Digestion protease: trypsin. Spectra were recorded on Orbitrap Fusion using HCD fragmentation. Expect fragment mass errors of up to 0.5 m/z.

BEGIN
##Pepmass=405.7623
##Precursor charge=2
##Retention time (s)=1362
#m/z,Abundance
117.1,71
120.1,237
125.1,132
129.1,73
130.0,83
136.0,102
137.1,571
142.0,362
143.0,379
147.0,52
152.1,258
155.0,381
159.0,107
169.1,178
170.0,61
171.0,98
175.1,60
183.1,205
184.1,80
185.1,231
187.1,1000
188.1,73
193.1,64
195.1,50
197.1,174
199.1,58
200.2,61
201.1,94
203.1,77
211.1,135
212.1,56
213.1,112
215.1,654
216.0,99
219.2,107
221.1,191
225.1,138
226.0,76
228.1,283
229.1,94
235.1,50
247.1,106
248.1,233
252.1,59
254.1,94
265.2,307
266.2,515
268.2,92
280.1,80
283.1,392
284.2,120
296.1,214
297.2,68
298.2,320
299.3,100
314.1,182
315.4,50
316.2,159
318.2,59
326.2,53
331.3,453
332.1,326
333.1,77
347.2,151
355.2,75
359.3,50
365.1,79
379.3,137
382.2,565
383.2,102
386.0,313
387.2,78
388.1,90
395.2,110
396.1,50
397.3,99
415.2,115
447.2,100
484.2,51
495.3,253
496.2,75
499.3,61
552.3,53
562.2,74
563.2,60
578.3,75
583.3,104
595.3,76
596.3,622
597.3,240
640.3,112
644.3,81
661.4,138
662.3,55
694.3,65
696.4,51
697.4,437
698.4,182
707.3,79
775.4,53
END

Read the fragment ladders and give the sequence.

Charge 2+ and m/z 405.7623 put the neutral mass of the precursor at 809.510 Da.

Reading from the C-terminal end, the y series starts at water plus a proton (19.018):
y ion 155.0: +136.0 = a gap, left open
y ion 283.1: +128.1 = K/Q
y ion 382.2: +99.1 = V
y ion 495.3: +113.1 = L/I
y ion 596.3: +101.0 = T
y ion 697.4: +101.1 = T
Delta (MH+ - last y): 113.1 = L/I

Stepping through the b ions from the N-terminus, beginning from a proton (1.007):
b2 215.1: +214.1 = a gap, perhaps D + V, or L/I + T
b3 316.2: +101.1 = T

These steps get as far as LTTLV(K/Q)<136.0>, leaving the gaps open. Mass does not tell L from I, so L stands for either.

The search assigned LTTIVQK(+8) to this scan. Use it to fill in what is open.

K(+8) weighs 136.109, for the gap of 136.0.
The whole peptide comes to 809.510 Da, against 809.510 measured.

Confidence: high
Ion assignments: 137.1 y1-H2O; 155.0 y1; 187.1 a2; 197.1 b2-H2O; 215.1 b2; 248.1 y4++; 283.1 y2; 298.2 b3-H2O; 316.2 b3; 365.1 y3-NH3; 382.2 y3; 383.2 y3 isotope; 495.3 y4; 496.2 y4 isotope; 578.3 y5-H2O; 596.3 y5; 597.3 y5 isotope; 697.4 y6; 698.4 y6 isotope